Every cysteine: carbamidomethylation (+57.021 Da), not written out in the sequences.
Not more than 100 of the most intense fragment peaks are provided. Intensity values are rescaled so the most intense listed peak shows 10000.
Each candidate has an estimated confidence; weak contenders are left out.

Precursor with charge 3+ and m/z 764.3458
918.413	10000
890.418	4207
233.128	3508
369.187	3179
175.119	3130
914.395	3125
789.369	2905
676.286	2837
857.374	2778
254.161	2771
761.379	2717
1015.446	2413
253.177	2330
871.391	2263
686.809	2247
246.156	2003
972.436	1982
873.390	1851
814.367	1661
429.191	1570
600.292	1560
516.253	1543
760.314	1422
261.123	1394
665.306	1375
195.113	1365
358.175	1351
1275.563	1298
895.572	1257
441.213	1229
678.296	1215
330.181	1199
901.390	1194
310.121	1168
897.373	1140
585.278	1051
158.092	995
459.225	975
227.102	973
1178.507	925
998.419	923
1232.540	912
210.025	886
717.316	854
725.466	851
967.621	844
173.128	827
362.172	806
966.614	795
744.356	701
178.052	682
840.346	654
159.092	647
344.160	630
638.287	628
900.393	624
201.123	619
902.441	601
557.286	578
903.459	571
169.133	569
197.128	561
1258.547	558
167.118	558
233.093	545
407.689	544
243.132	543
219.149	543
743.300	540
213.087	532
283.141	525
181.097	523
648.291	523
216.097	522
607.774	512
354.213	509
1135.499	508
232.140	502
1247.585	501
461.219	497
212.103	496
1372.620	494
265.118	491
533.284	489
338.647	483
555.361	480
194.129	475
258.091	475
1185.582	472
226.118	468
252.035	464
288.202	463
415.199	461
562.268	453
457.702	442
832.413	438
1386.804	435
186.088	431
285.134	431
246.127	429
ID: ASSTEADKQLSEFDVEM[Oxidation]TMR
Confidence: 0.60
Lower-ranked matches: ASSTEADKQLSEFDVEMTM[Oxidation]R, 0.25
The doubt is over which residue is modified.
Labelled peaks for the first candidate:
- y1-NH3, 158.092
- y1, 175.119
- b10++, 516.253
- y11-H2O++, 678.296
- a9, 890.418
- y7, 897.373
- b9-H2O, 900.393
- b9-NH3, 901.390
- b9, 918.413
- b12, 1247.585

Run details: The sample under study is from Xenopus laevis. Formaldehyde cross-linked oocyte lysate, Sephacryl S400 size-exclusion, immunoprecipitation of void fractions, tryptic digestion, C18 Sep-Pak desalting; 90 min reversed-phase C18 gradient on Agilent 1200 HPLC with Q Exactive Plus. Sample conditions: material: oocyte lysate, cross-linked, size-exclusion void-volume fractions; time: stage II oocyte. Proteolysis was carried out with trypsin.